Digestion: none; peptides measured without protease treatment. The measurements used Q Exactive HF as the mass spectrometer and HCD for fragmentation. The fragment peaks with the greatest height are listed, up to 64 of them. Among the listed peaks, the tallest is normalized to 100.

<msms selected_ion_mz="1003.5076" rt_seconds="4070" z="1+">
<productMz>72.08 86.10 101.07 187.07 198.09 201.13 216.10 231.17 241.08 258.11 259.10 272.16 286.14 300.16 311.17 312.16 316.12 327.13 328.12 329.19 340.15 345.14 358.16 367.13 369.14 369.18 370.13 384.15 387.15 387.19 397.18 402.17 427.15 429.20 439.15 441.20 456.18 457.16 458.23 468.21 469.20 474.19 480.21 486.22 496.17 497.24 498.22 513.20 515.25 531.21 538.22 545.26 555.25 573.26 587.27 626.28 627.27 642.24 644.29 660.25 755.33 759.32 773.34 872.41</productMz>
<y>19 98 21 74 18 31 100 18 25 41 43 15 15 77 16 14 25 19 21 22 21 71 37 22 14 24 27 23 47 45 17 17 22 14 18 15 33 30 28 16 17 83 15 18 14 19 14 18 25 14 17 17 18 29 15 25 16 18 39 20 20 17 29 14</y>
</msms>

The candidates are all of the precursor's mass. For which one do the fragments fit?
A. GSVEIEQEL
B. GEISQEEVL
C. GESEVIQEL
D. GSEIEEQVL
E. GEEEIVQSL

(B)
Matched b and y ions by option: 1 for A, 8 for B, 2 for C, 4 for D and 3 for E.

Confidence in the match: confident
Fragment ions:
* 72.08 = imm(V)
* 86.10 = imm(L/I)
* 101.07 = imm(Q)
* 187.07 = b2
* 231.17 = y2
* 272.16 = a3
* 300.16 = b3
* 311.17 = internal ISQ-H2O
* 327.13 = internal SQE-H2O
* 329.19 = internal ISQ
* 340.15 = internal EEV-H2O
* 345.14 = internal SQE
* 358.16 = internal EEV
* 369.14 = internal QEE-H2O
* 369.18 = b4-H2O
* 387.15 = internal QEE
* 387.19 = b4
* 458.23 = internal EISQ
* 474.19 = internal SQEE
* 486.22 = internal QEEV
* 497.24 = b5-H2O
* 498.22 = b5-NH3
* 515.25 = b5
* 626.28 = b6-H2O
* 627.27 = b6-NH3
* 644.29 = b6
* 755.33 = b7-H2O
* 773.34 = b7
* 872.41 = b8